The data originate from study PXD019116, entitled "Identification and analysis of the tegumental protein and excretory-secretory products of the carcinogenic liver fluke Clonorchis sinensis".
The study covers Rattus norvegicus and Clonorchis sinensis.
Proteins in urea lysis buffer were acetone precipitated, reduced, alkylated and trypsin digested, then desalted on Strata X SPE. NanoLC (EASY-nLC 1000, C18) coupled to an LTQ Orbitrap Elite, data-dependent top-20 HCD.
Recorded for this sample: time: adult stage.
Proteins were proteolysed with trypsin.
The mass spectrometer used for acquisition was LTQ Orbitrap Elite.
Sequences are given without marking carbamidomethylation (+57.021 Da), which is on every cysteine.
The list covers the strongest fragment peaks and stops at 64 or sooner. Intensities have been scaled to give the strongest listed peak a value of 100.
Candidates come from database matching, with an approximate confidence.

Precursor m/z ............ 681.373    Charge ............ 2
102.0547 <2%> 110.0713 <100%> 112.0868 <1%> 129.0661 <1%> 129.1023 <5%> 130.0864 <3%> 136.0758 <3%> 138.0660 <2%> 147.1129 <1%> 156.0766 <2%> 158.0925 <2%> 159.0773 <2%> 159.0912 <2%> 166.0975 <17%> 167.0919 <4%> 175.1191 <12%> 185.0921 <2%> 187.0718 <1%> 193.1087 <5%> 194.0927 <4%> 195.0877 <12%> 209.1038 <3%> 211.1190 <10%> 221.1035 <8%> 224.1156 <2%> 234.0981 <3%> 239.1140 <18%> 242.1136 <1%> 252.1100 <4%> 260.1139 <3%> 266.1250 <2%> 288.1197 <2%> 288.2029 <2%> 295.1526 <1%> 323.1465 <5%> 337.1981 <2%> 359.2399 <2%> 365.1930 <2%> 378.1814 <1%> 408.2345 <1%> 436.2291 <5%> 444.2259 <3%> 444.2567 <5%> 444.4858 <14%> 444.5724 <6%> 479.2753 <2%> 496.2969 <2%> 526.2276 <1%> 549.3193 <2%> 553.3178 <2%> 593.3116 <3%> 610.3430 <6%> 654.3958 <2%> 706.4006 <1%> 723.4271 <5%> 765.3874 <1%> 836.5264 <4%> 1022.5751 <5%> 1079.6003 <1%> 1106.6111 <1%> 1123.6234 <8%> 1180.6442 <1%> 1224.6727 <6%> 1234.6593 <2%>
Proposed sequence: HTTGELLGGHAIR (prob. 0.99)
Chemical formula: C58H96N20O18; Monoisotopic mass: 1360.7211 Da; Matched intensity: 69%; Cleavages seen: 11 of 12; Measured neutral mass: 1360.731 Da
Annotated peaks: 175.1191 y1; 288.2029 y2; 359.2399 y3; 496.2969 y4; 553.3178 y5; 610.3430 y6; 723.4271 y7; 1022.5751 y10; 1123.6234 y11; 1224.6727 y12; 239.1140 b2; 526.2276 b5; 158.0925 y1-NH3; 479.2753 y4-NH3; 593.3116 y6-NH3; 706.4006 y7-NH3; 221.1035 b2-H2O; 211.1190 a2; 159.0773 internal TG; 167.0919 internal GH-CO; 187.0718 internal GE; 195.0877 internal GH; 209.1038 internal HA; 252.1100 internal GGH; 266.1250 internal GHA; 288.1197 internal TGE; 323.1465 internal GGHA; 365.1930 internal LGGH; 102.0547 imm(E); 110.0713 imm(H); 112.0868 imm(R-NH3)